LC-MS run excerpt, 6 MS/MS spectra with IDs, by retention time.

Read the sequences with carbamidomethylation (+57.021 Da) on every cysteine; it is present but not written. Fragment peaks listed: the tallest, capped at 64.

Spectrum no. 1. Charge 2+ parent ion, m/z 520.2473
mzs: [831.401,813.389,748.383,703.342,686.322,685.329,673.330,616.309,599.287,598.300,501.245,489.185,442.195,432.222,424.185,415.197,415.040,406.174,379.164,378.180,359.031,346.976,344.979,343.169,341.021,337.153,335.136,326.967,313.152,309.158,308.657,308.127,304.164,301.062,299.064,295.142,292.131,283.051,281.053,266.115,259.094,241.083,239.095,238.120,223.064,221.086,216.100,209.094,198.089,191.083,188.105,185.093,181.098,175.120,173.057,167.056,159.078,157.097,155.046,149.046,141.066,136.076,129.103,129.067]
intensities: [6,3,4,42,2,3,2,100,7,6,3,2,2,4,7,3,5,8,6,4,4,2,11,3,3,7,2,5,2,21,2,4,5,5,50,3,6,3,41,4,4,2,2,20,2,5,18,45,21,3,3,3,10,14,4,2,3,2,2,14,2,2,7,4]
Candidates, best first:
1. [-17.0265]-QPGASPSQER (99%)
Peak assignments:
616.31: y_5
209.09: b_2
703.34: y_6
198.09: internal SQ-H2O
309.16: a_4
238.12: a_3
216.10: internal SQ
175.12: y_1
181.10: a_2
406.17: b_5-H2O
599.29: y_5-NH3
424.19: b_5
337.15: b_4
831.40: y_8
598.30: y_5-H2O
304.16: y_2
432.22: y_3
129.07: internal GA
266.12: b_3
685.33: y_6-H2O
813.39: y_8-H2O
185.09: internal SP
191.08: b_2-H2O
343.17: y_6-H2O++
295.14: internal PSQ-H2O
415.20: y_3-NH3
188.11: internal SQ-CO
501.25: y_4-H2O
159.08: internal AS
442.20: internal PSQE
308.66: y_5++
313.15: internal PSQ
157.10: internal SP-CO
141.07: internal AS-H2O

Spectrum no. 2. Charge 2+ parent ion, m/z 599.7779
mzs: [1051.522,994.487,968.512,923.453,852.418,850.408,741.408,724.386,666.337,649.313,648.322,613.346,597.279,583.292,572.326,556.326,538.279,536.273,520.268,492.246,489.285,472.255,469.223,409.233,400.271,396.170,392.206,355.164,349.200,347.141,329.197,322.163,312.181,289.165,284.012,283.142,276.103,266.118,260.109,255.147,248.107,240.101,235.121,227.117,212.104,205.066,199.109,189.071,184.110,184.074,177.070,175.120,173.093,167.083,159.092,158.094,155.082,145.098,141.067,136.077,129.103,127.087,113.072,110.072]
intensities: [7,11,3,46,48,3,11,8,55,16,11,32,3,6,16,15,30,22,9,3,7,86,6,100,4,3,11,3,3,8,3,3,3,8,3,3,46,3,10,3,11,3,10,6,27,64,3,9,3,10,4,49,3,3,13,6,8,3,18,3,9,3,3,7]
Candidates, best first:
1. M[+15.9949]GAAWQEPHR (99%)
Peak assignments:
409.23: y_3
205.07: b_2
666.34: y_5
175.12: y_1
852.42: y_6
923.45: y_7
276.10: b_3
538.28: y_4
212.10: b_3-CH4SO
141.07: b_2-CH4SO
649.31: y_5-NH3
159.09: imm(W)
248.11: a_3
994.49: y_8
392.21: y_3-NH3
648.32: y_5-H2O
235.12: internal PH
520.27: y_4-H2O
347.14: b_4
1051.52: y_9
110.07: imm(H)
469.22: b_5-CH4SO
158.09: y_1-NH3
177.07: a_2
597.28: b_6-CH4SO
312.18: y_2
355.16: internal QEP
283.14: b_4-CH4SO

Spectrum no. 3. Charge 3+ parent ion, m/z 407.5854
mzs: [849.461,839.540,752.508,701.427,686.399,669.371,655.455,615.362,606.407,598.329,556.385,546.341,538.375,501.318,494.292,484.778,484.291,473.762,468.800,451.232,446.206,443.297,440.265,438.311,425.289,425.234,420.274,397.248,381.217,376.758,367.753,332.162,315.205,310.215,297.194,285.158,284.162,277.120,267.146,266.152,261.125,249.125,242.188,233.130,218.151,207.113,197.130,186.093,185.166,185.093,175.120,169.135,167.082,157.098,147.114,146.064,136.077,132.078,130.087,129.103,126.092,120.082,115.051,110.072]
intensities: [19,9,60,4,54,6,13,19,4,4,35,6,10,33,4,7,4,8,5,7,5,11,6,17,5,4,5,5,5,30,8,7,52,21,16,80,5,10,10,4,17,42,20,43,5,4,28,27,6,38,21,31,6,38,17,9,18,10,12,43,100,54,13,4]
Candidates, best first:
1. [+42.0106]-GGKPSPVLKPAK (98%)
Peak assignments:
285.16: b_3
752.51: y_7
315.21: y_3
129.10: y_1-H2O
556.39: y_5
376.76: y_7++
310.22: internal PVL
438.31: internal PVLK
147.11: y_1
297.19: y_3-H2O
655.46: y_6
130.09: y_1-NH3
443.30: y_4
267.15: b_3-H2O
839.54: y_8
451.23: b_5-H2O
468.80: y_9++
381.22: b_8-NH3++
397.25: internal SPVL
284.16: internal SPV
425.29: y_4-H2O
218.15: y_2
420.27: y_8++
266.15: internal SPV-H2O

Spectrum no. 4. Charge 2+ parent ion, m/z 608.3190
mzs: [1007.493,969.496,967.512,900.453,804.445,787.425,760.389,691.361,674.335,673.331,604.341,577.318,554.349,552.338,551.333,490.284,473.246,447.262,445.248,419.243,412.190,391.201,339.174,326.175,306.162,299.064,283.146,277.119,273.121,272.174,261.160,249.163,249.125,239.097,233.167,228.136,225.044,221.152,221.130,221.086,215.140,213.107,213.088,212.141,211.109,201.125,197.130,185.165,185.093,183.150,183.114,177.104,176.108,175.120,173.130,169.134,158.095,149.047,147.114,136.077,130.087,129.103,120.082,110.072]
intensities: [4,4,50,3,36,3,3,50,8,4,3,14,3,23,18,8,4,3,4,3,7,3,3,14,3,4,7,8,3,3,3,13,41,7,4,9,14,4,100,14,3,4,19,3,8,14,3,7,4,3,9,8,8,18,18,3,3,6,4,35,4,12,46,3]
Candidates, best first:
1. TFYLNSALMR (99%)
Peak assignments:
221.13: a_2
967.51: y_8
691.36: y_6
120.08: imm(F)
249.13: b_2
804.45: y_7
136.08: imm(Y)
175.12: y_1
577.32: y_5
228.14: internal LN
490.28: y_4
674.34: y_6-NH3
412.19: b_3
158.10: y_1-NH3
306.16: y_2
391.20: internal YLN
273.12: internal NSA
419.24: y_3
787.43: y_7-NH3

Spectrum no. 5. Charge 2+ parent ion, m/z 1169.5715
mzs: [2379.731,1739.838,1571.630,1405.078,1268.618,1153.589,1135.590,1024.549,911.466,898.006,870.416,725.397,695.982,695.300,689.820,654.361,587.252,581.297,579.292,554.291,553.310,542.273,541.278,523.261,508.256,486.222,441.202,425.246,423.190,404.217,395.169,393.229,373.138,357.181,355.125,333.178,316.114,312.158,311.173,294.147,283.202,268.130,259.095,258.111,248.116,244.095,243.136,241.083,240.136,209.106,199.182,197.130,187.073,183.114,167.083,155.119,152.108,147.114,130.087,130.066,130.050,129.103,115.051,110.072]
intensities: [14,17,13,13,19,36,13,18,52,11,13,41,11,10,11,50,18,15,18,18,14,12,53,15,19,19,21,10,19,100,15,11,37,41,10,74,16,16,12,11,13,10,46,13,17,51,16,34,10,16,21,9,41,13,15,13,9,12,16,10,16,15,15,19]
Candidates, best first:
1. LLGGQ[+0.9840]EPSTWDELGEALHAGEK (90%)
2. LLGGQEPSTWDELGEALHAGEK as its M+1 isotope (5%)
Peak assignments, assuming the first:
404.22: y_4
333.18: y_3
541.28: y_5
911.47: y_9
244.10: internal GGQ[+0.9840]
654.36: y_6
259.10: internal Q[+0.9840]E
187.07: internal GQ[+0.9840]
357.18: internal LGGQ[+0.9840]
725.40: y_7
373.14: internal GGQ[+0.9840]E
1153.59: y_11
241.08: internal Q[+0.9840]E-H2O
199.18: a_2
1268.62: y_12
110.07: imm(H)
587.25: internal PSTWD
1024.55: y_10
1739.84: y_16
130.09: y_1-NH3
209.11: internal HA
316.11: internal GQ[+0.9840]E
243.14: internal EL
129.10: y_1-H2O
115.05: internal GG
581.30: b_6-H2O
523.26: y_5-H2O
395.17: internal HAGE
870.42: y_16++
1135.59: y_11-H2O
258.11: internal GEA
147.11: y_1
393.23: internal ALHA

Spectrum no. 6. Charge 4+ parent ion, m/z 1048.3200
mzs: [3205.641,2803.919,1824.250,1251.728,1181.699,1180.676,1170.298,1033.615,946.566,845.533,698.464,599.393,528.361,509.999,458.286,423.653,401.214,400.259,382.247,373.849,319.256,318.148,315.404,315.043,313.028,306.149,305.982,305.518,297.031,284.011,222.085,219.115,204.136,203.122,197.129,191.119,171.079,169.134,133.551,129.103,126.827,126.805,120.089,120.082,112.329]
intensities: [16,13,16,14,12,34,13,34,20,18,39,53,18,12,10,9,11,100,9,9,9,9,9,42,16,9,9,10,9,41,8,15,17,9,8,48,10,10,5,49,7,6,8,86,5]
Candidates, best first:
1. AFSTSMEISIKVMVQDMLTGIEKLVSVAFSTFVAKPVGK as its M+1 isotope (85%)
Peak assignments:
400.26: y_4
120.08: imm(F)
599.39: y_6
129.10: y_1-H2O
191.12: a_2
698.46: y_7
1033.62: y_10
1180.68: y_11
845.53: y_8
528.36: y_5
204.14: y_2
219.12: b_2
1251.73: y_12
458.29: internal KVMV
169.13: internal PV-CO
382.25: y_4-H2O
306.15: b_3
197.13: internal PV

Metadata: The sample was taken from Homo sapiens. Cleaved with trypsin. Fragmented using HCD.